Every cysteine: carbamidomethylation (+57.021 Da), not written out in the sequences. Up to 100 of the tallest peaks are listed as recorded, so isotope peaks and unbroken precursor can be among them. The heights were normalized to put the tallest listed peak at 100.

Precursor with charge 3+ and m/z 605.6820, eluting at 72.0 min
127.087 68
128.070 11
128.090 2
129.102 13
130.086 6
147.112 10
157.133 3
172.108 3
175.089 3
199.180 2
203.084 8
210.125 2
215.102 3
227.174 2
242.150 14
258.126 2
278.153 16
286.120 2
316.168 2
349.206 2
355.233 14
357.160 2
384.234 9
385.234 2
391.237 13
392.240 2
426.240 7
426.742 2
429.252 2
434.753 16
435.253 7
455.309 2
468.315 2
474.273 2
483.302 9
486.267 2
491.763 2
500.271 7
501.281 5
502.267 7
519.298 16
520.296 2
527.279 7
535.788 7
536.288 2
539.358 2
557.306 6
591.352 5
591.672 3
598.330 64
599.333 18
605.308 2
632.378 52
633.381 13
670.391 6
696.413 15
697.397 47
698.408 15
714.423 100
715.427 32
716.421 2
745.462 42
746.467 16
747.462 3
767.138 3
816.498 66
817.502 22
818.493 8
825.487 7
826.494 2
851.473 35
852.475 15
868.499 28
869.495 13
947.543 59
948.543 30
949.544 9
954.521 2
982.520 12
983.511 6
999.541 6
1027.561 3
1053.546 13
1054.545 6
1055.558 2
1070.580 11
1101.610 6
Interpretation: RVQVDVK[Carbamyl]MAILQIMK, probability 90%
PTMs: carbamylation on K7; Error: -1.6 ppm; Species: Homo sapiens; Observed mass: 1814.024 Da
Matched peaks: 129.102 = y1-H2O; 130.086 = y1-NH3; 147.112 = y1; 175.089 = internal MA-CO; 199.180 = internal IL-CO; 203.084 = internal MA; 215.102 = internal VD; 227.174 = internal IL; 242.150 = internal LQ; 278.153 = y2; 316.168 = internal MAI; 349.206 = b6++; 355.233 = internal ILQ; 384.234 = b3; 385.234 = b3 iso1; 391.237 = y3; 392.240 = y3 iso1; 426.240 = b7-NH3++; 426.742 = b7-NH3++ iso1; 429.252 = internal MAIL; 434.753 = b7++; 435.253 = b7++ iso1; 455.309 = a4; 468.315 = internal ILQI; 474.273 = y8++; 483.302 = b4; 491.763 = b8-NH3++; 500.271 = b8++; 501.281 = y4-H2O; 502.267 = y4-NH3; 519.298 = y4; 520.296 = y4 iso1; 527.279 = b9-NH3++; 535.788 = b9++; 536.288 = b9++ iso1; 598.330 = b5; 599.333 = b5 iso1; 632.378 = y5; 633.381 = y5 iso1; 697.397 = b6; 745.462 = y6; 746.467 = y6 iso1; 816.498 = y7; 817.502 = y7 iso1; 851.473 = b7-NH3; 852.475 = b7-NH3 iso1; 868.499 = b7; 869.495 = b7 iso1; 947.543 = y8; 948.543 = y8 iso1; 949.544 = y8 iso2; 982.520 = b8-NH3; 999.541 = b8; 1053.546 = b9-NH3; 1054.545 = b9-NH3 iso1; 1070.580 = b9; 1101.610 = y9-NH3

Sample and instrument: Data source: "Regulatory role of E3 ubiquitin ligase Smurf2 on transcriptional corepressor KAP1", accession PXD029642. Species of origin: Homo sapiens. The sample: strain: HEK293T; material: cells; genotype: FLAG-KAP1 overexpression. Digestion enzyme: trypsin. Spectra were recorded on Q Exactive using HCD fragmentation.